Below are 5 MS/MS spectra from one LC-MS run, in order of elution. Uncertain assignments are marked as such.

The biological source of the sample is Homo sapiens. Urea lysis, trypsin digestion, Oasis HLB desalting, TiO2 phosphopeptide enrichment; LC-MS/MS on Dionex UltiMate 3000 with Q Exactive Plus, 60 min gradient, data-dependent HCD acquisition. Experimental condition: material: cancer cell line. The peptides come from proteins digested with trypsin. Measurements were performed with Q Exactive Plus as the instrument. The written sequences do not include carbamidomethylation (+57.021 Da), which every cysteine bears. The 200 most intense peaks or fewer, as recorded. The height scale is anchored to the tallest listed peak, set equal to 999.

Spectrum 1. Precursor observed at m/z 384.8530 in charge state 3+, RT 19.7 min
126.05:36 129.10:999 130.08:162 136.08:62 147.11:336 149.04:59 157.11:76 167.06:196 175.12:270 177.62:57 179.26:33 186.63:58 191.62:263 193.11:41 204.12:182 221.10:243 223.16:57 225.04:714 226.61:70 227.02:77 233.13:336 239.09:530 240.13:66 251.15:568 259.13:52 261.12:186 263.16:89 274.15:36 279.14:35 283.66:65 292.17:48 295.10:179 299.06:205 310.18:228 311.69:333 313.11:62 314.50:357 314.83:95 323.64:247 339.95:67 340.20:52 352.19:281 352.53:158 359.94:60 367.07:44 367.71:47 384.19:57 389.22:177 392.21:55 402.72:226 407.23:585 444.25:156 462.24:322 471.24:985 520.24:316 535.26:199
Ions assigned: no ion series assigned
Peptide candidates: none found

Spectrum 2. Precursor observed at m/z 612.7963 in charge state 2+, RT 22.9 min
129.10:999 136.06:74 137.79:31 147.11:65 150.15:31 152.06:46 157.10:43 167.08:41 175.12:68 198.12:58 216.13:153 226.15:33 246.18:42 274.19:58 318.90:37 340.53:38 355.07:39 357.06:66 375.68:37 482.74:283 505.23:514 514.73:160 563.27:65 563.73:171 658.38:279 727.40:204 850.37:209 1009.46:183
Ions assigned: y1+ at 147.11, y6+ at 658.38, y9+ at 1009.46, y9++ at 505.23, b2+ at 216.13, y1-H2O+ at 129.10, y7-H2O+ at 727.40, b2-H2O+ at 198.12
Peptide candidates:
1) SKPS[Phospho]SPVVSEK, 30%

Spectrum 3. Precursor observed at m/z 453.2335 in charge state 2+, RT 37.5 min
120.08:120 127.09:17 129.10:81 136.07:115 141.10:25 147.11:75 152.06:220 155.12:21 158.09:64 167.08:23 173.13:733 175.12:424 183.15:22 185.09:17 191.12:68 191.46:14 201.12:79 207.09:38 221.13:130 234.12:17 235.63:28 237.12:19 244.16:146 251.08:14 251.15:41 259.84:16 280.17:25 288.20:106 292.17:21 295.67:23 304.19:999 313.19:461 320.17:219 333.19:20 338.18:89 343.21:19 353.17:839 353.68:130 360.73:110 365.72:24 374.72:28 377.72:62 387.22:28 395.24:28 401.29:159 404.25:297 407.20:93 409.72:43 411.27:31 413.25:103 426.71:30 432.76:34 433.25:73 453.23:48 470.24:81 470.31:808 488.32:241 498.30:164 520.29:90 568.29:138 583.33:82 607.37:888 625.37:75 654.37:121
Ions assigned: y1+ at 175.12, y2+ at 288.20, y3+ at 401.29, y4+ at 568.29, y5++ at 353.17, y6++ at 409.72, b2+ at 201.12, b3+ at 338.18, y1-NH3+ at 158.09, y4-H3PO4+ at 470.31, y5-H3PO4+ at 607.37, y5-H3PO4++ at 304.19, y6-H3PO4++ at 360.73, b3-H2O+ at 320.17, b4-H3PO4+ at 407.20, b5-H3PO4+ at 520.29, a2+ at 173.13, precursor-H3PO4++ at 404.25, precursor++ at 453.23, internal-LH at 251.15, y5++ 13C at 353.68
Peptide candidates:
1) SLHS[Phospho]IIR, 98%
Modifications: phosphorylation on S4 | Chemical formula: C36H65N12O13P | Calculated mass: 904.4532 Da

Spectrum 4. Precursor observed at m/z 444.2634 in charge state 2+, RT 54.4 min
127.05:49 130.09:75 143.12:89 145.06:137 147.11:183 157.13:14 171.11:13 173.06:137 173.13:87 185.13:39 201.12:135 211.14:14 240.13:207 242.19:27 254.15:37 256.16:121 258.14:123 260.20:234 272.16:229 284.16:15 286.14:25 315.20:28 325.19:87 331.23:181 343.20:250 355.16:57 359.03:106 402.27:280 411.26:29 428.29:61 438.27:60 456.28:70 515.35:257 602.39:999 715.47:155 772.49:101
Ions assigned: y1+ at 147.11, y2+ at 260.20, b2+ at 171.11, b3+ at 272.16, b4+ at 343.20, b5+ at 456.28, y1-NH3+ at 130.09, y2-H2O+ at 242.19, b3-H2O+ at 254.15, b4-H2O+ at 325.19, b5-H2O+ at 438.27, a2+ at 143.12, a4+ at 315.20, a5+ at 428.29, internal-LDG at 286.14
Peptide candidates:
1) GITALDGLK, 85%
Modifications: none | Chemical formula: C39H70N10O13 | Calculated mass: 886.5124 Da

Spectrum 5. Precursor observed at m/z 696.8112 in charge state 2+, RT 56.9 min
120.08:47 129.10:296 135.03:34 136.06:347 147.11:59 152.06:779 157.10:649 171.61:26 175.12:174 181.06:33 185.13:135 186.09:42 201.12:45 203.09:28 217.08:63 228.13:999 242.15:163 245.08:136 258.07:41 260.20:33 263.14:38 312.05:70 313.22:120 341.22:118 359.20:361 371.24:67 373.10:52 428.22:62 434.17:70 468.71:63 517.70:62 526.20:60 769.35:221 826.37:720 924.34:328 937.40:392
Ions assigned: no ion series assigned
Peptide candidates: not identified